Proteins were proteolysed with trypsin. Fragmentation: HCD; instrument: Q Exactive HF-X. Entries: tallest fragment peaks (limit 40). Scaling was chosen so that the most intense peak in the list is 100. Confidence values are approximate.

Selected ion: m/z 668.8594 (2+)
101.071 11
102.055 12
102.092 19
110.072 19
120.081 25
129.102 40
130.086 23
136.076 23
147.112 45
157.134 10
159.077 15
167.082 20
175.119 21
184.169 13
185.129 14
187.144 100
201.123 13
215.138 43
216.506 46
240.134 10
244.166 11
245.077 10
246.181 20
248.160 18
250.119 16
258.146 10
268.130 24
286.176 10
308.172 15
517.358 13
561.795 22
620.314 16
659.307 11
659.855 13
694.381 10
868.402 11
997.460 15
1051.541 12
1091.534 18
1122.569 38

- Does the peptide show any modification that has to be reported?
  The answer is no.

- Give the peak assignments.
  147.112 = y(1); 246.181 = y(2); 694.381 = y(5); 1051.541 = y(8); 1122.569 = y(9); 561.795 = y(9)++; 215.138 = b(2); 286.176 = b(3); 1091.534 = b(9); 129.102 = y(1)-H2O; 130.086 = y(1)-NH3; 187.144 = a(2); 659.855 = precursor-H2O++; 157.134 = internal IA-CO; 185.129 = internal IA; 245.077 = internal ED; 102.055 = Imm-E; 136.076 = Imm-Y

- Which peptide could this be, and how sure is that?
  * TIALEDRYEVK | firm

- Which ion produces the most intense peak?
  The m/z 187.144 peak is a(2), meaning the first 2 residues (TI), charge 1+, minus CO.

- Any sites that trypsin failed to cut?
  Yes, 1; the enzyme did not cut after R7.

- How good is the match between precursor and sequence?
  Calc. m/z 668.8590, error +0.6 ppm.